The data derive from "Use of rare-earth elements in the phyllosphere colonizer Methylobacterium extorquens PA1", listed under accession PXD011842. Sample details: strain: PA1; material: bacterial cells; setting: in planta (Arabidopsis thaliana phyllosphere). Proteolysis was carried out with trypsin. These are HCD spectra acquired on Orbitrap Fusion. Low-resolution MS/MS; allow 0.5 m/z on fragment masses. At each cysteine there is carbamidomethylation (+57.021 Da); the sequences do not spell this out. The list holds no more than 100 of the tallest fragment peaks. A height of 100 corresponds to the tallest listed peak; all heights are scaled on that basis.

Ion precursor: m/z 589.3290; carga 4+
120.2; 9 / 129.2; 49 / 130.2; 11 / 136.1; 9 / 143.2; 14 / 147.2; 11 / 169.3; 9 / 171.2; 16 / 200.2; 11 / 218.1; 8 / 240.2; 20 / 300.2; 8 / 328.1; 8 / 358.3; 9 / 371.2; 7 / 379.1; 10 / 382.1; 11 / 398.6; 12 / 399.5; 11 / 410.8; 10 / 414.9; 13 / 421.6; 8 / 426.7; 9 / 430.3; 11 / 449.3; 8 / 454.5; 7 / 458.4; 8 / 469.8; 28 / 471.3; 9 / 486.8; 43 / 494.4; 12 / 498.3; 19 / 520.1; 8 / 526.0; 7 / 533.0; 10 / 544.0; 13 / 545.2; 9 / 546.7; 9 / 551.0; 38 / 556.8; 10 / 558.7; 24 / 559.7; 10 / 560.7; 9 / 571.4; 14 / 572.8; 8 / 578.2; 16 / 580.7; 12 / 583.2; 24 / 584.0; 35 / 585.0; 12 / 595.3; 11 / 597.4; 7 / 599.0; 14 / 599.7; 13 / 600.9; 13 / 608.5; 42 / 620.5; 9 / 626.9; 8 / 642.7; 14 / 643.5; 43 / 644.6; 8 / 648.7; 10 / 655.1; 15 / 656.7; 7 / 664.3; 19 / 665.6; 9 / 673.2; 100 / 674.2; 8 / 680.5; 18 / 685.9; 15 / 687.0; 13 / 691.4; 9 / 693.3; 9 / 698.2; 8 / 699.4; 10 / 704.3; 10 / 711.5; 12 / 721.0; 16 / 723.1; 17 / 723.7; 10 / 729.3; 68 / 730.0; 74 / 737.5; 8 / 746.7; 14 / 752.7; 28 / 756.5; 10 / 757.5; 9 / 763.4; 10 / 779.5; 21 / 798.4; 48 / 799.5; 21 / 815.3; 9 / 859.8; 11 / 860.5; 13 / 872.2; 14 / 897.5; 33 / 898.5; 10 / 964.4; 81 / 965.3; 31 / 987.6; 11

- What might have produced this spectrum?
  #1 VAEKPSDAVIEDIKASLRDVAK (confidence 99%)

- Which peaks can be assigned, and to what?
  y_1 = 147.2 | y_2 = 218.1 | y_9 = 987.6 | y_10++ = 551.0 | y_11++ = 608.5 | y_12++ = 673.2 | y_13++ = 729.3 | y_13+++ = 486.8 | y_16++ = 872.2 | y_18++ = 964.4 | y_18+++ = 643.5 | b_2 = 171.2 | b_3 = 300.2 | b_8 = 798.4 | b_9 = 897.5 | y_1-H2O = 129.2 | b_6-NH3 = 595.3 | a_2 = 143.2 | b_8 isotope = 799.5 | b_9 isotope = 898.5

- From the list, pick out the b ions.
  b2, b3, b8 and b9.